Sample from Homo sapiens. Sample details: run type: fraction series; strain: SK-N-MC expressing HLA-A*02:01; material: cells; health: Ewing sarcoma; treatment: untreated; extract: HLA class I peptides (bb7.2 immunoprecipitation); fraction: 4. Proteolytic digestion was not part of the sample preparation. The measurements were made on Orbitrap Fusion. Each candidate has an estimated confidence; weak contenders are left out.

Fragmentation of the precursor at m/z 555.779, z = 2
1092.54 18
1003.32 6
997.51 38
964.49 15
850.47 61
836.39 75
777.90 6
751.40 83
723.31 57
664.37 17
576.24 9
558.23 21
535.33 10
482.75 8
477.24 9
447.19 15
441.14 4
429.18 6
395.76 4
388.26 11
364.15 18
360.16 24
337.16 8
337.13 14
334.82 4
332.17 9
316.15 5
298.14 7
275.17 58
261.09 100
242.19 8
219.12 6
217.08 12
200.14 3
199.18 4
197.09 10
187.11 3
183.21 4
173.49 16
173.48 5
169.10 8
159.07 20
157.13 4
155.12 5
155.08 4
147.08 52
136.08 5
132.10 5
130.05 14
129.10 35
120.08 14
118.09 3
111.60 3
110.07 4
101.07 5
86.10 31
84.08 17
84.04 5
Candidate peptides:
#1 [+42.0106]-AM[+15.9949]VSEFLKQ [very strong]
Modified residues: acetylation on the N-terminus and oxidation on M2; Molecular formula: C49H79N11O16S; Calculated monoisotopic mass: 1109.5427 Da; Species: Homo sapiens; Residues the ladder does not order: none
Ion assignments: 84.04 -> imm(E-H2O), 84.08 -> imm(K-NH3), 86.10 -> imm(L/I), 101.07 -> imm(Q), 120.08 -> imm(F), 130.05 -> y1-NH3, 147.08 -> y1, 169.10 -> internal VS-H2O, 187.11 -> internal VS, 197.09 -> b2-CH4SO, 217.08 -> internal SE, 242.19 -> internal LK, 261.09 -> b2, 275.17 -> y2, 298.14 -> internal VSE-H2O, 316.15 -> internal VSE, 332.17 -> a3, 360.16 -> b3, 364.15 -> internal SEF, 388.26 -> y3, 429.18 -> b4-H2O, 447.19 -> b4, 477.24 -> internal SEFL, 482.75 -> b8++, 535.33 -> y4, 558.23 -> b5-H2O, 576.24 -> b5, 664.37 -> y5, 723.31 -> b6, 751.40 -> y6, 836.39 -> b7, 850.47 -> y7, 964.49 -> b8, 997.51 -> y8